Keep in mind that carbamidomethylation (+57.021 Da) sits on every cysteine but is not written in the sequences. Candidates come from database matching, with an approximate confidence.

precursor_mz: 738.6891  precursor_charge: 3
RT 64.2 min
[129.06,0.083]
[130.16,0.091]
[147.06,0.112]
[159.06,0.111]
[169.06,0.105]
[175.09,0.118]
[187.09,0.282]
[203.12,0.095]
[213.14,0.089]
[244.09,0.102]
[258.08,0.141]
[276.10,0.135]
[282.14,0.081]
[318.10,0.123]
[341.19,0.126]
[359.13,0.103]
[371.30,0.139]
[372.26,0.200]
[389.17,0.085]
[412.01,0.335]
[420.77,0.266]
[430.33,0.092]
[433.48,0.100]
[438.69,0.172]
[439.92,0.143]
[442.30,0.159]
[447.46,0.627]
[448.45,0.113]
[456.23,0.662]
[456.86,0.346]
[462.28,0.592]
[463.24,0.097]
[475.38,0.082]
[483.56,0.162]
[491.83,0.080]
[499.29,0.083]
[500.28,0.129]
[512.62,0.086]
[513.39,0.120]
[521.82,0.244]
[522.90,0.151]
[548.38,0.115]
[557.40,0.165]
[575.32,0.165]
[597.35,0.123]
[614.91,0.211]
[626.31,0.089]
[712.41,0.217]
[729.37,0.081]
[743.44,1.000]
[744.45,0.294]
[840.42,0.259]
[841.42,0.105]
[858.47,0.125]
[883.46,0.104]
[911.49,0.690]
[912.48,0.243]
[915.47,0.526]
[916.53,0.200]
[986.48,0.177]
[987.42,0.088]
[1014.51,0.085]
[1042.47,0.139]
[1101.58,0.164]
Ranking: {"TLREPDQAMADAGDPAIWEK": "almost certain"}
Molecular formula: C95H148N26O33S
Share of listed intensity explained: 63%
Bonds covered: 16 of 19
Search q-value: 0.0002
Peak labels:
| m/z | ion |
|---|---|
| 147.06 | y1 |
| 276.10 | y2 |
| 462.28 | y3 |
| 575.32 | y4 |
| 743.44 | y6 |
| 372.26 | y6^2 |
| 858.47 | y7 |
| 915.47 | y8 |
| 986.48 | y9 |
| 1101.58 | y10 |
| 371.30 | b3 |
| 500.28 | b4 |
| 597.35 | b5 |
| 712.41 | b6 |
| 840.42 | b7 |
| 420.77 | b7^2 |
| 911.49 | b8 |
| 456.23 | b8^2 |
| 1042.47 | b9 |
| 521.82 | b9^2 |
| 614.91 | b11^2 |
| 130.16 | y1-NH3 |
| 548.38 | b10-H2O^2 |
| 883.46 | a8 |
| 1014.51 | a9 |
| 557.40 | b10^2 or y4-H2O |
| 159.06 | imm(W) |
| 463.24 | y3 isotope |
| 744.45 | y6 isotope |
| 912.48 | b8 isotope |
| 916.53 | y8 isotope |
| 987.42 | y9 isotope |

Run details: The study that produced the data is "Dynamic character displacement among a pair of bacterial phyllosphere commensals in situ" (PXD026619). Species in the dataset: Rhizobium sp. Leaf68 and Sphingomonas sp. Leaf257. Cleaved with trypsin. Spectra from Orbitrap Fusion, fragmentation method HCD. Fragments were measured at unit resolution, so match them within 0.5 m/z.